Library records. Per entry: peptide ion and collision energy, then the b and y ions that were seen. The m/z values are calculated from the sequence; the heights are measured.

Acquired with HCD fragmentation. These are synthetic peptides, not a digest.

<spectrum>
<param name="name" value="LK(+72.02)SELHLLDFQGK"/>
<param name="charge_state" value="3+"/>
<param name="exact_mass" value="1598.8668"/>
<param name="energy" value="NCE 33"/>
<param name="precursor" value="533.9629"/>
<mass_to_charge>147.113 201.123 204.134 314.207 322.187 332.193 390.716 447.258 479.261 530.282 535.803 561.314 594.288 643.366 643.841 707.372 743.899 780.425 820.456 893.509 957.515 1070.599 1121.620 1286.674</mass_to_charge>
<rel>349 154 562 445 82 183 503 108 999 174 160 87 425 272 782 826 696 255 747 162 414 83 59 78</rel>
<assignment>"y1" "b3(2+)" "y2" "b2" "b5(2+)" "y3" "b6(2+)" "b7(2+)" "y4" "b4" "y9(2+)" "b9(2+)" "y5" "b5" "y11(2+)" "y6" "y12(2+)" "b6" "y7" "b7" "y8" "y9" "b9" "y11"</assignment>
</spectrum>

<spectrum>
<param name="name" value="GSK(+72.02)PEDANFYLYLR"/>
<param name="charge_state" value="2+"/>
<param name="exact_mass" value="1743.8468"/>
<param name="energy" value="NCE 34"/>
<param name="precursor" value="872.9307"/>
<mass_to_charge>175.119 288.203 345.177 451.266 564.350 700.846 727.414 800.904 874.482 988.525 1059.562 1174.589 1303.632 1400.684</mass_to_charge>
<rel>402 92 72 74 59 48 119 32 94 130 204 241 120 999</rel>
<assignment>"y1" "y2" "b3" "y3" "y4" "y11(2+)" "y5" "y12(2+)" "y6" "y7" "y8" "y9" "y10" "y11"</assignment>
</spectrum>

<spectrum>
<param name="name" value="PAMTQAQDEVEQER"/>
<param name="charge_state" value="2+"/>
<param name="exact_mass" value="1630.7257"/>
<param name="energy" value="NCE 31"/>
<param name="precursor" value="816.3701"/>
<mass_to_charge>169.097 175.119 304.162 432.220 561.263 600.281 616.281 660.331 728.340 732.325 789.374 843.367 904.401 972.409 1032.459 1071.478 1103.496 1231.555 1332.603 1463.643 1534.680</mass_to_charge>
<rel>592 999 60 114 146 42 30 173 15 256 175 44 135 89 217 5 308 53 132 103 20</rel>
<assignment>"b2" "y1" "y2" "y3" "y4" "b6" "y10(2+)" "y5" "b7" "y12(2+)" "y6" "b8" "y7" "b9" "y8" "b10" "y9" "y10" "y11" "y12" "y13"</assignment>
</spectrum>

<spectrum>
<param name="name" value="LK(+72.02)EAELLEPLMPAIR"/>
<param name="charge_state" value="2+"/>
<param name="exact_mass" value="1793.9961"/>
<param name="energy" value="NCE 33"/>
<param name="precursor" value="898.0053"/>
<mass_to_charge>175.119 288.203 314.207 359.240 443.250 456.293 514.287 587.333 643.330 700.417 756.414 797.470 869.498 926.513 998.540 1039.597 1152.681 1281.724 1352.761 1481.803 1681.919</mass_to_charge>
<rel>137 21 362 12 236 333 84 53 90 26 68 999 23 459 11 483 308 208 237 378 11</rel>
<assignment>"y1" "y2" "b2" "y3" "b3" "y4" "b4" "y5" "b5" "y6" "b6" "y7" "b7" "y8" "b8" "y9" "y10" "y11" "y12" "y13" "y14"</assignment>
</spectrum>

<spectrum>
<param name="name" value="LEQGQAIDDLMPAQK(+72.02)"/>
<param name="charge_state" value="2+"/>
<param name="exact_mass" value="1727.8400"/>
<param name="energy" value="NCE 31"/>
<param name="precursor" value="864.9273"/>
<mass_to_charge>219.134 243.134 347.193 371.193 418.230 428.214 495.234 515.282 587.295 627.310 646.323 740.394 759.407 855.421 970.448 989.461 1083.532 1301.641</mass_to_charge>
<rel>258 67 297 55 81 167 19 999 9 46 81 66 21 105 50 7 107 13</rel>
<assignment>"y1" "b2" "y2" "b3" "y3" "b4" "y8(2+)" "y4" "y10(2+)" "b6" "y5" "b7" "y6" "b8" "b9" "y8" "b10" "y11"</assignment>
</spectrum>

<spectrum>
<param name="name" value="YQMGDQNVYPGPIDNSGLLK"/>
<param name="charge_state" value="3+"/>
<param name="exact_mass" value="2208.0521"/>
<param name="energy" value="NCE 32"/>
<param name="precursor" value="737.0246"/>
<mass_to_charge>147.113 187.144 260.197 292.129 373.281 423.170 430.302 478.774 480.191 507.285 555.811 631.377 686.877 746.404 837.320 859.488 936.388 956.541 1013.563 1110.615 1486.790</mass_to_charge>
<rel>234 101 72 269 16 56 26 363 51 151 999 265 75 276 260 156 66 217 252 667 32</rel>
<assignment>"y1" "y3(2+)" "y2" "b2" "y3" "b3" "y4" "y9(2+)" "b4" "y10(2+)" "y11(2+)" "y6" "y13(2+)" "y7" "b7" "y8" "b8" "y9" "y10" "y11" "y14"</assignment>
</spectrum>

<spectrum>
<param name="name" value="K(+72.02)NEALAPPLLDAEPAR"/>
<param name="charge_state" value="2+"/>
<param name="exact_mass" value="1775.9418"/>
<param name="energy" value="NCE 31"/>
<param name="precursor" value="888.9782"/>
<mass_to_charge>175.119 246.156 315.166 343.209 444.209 472.251 491.272 503.782 515.246 539.798 543.289 560.324 628.330 653.356 658.315 699.367 771.400 796.420 884.484 1078.589 1119.641 1149.626 1262.710 1333.747 1462.790</mass_to_charge>
<rel>177 12 168 70 275 68 12 2 128 109 162 10 51 4 57 71 14 7 10 999 5 198 129 91 18</rel>
<assignment>"y1" "y2" "b2" "y3" "b3" "y4" "y9(2+)" "b9(2+)" "b4" "y10(2+)" "y5" "b10(2+)" "b5" "b12(2+)" "y6" "b6" "y7" "b7" "y8" "y10" "b10" "y11" "y12" "y13" "y14"</assignment>
</spectrum>

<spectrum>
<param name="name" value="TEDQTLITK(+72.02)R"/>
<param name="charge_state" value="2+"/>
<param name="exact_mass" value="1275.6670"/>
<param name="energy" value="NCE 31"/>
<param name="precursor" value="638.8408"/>
<mass_to_charge>175.119 231.098 346.124 375.235 474.183 476.283 523.796 589.367 688.315 702.451 801.399 803.499 931.557 1046.584</mass_to_charge>
<rel>938 873 396 239 157 993 23 999 77 620 59 635 210 689</rel>
<assignment>"y1" "b2" "b3" "y2" "b4" "y3" "y8(2+)" "y4" "b6" "y5" "b7" "y6" "y7" "y8"</assignment>
</spectrum>

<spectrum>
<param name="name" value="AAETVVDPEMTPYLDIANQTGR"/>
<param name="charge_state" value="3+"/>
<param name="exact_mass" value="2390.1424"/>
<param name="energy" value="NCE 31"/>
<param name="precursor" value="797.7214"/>
<mass_to_charge>143.081 175.119 232.140 272.124 288.148 333.188 373.172 380.209 437.723 461.247 472.240 494.265 571.309 575.290 624.323 646.327 674.846 686.336 759.411 783.388 853.414 874.438 910.928 912.431 987.522 1043.471 1060.520 1144.519 1150.585 1247.638 1348.686 1404.635 1479.726 1517.719 1608.769 1705.821</mass_to_charge>
<rel>384 555 165 216 59 194 355 61 6 95 475 17 190 515 242 999 48 193 457 89 91 862 15 110 391 102 10 58 114 773 124 12 61 4 3 2</rel>
<assignment>"b2" "y1" "y2" "b3" "y5(2+)" "y3" "b4" "y7(2+)" "y8(2+)" "y4" "b5" "y9(2+)" "b6" "y5" "y11(2+)" "y6" "y12(2+)" "b7" "y7" "b8" "y15(2+)" "y8" "y16(2+)" "b9" "y9" "b10" "y19(2+)" "b11" "y10" "y11" "y12" "b13" "y13" "b14" "y14" "y15"</assignment>
</spectrum>